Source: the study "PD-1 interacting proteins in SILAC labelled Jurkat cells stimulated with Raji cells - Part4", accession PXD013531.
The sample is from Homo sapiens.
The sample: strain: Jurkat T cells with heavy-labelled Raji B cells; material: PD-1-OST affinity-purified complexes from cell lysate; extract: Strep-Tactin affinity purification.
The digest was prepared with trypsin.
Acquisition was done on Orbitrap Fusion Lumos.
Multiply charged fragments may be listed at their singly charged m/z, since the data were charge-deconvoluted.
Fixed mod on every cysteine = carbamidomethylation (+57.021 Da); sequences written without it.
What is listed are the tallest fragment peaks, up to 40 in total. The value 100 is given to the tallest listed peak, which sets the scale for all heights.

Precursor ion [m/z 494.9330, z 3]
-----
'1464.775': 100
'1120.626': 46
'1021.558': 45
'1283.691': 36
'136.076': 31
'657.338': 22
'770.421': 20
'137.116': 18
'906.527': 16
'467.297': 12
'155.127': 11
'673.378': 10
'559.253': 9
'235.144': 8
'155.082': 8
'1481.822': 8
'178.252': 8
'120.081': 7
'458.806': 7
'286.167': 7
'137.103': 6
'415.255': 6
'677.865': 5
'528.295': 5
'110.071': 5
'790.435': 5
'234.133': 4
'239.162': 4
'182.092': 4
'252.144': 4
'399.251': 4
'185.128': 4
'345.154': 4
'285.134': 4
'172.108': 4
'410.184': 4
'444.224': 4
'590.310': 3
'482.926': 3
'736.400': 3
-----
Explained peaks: 155.13 (y1 +K[Label:13C(6)15N(2)]), 286.17 (y2 +M), 399.25 (y3 +L), 528.30 (y4 +E), 657.34 (y5 +E), 770.42 (y6 +L), 906.53 (y7 +K[Label:13C(6)15N(2)]), 1021.56 (y8 +D), 1120.63 (y9 +V), 1283.69 (y10 +Y), 677.87 (y11²⁺ +A), 137.12 (y1-H2O), 182.09 (b2-H2O), 345.15 (b3-H2O), 444.22 (b4-H2O), 559.25 (b5-H2O), 590.31 (b10-H2O²⁺), 172.11 (a2), 252.14 (DK[Label:13C(6)15N(2)] internal), 136.08 (imm. Y)
Matches:
* QAYVDK[Label:13C(6)15N(2)]LEELMK[Label:13C(6)15N(2)] (99%)
Mass error: +0.1 ppm
Intensity explained: 58%
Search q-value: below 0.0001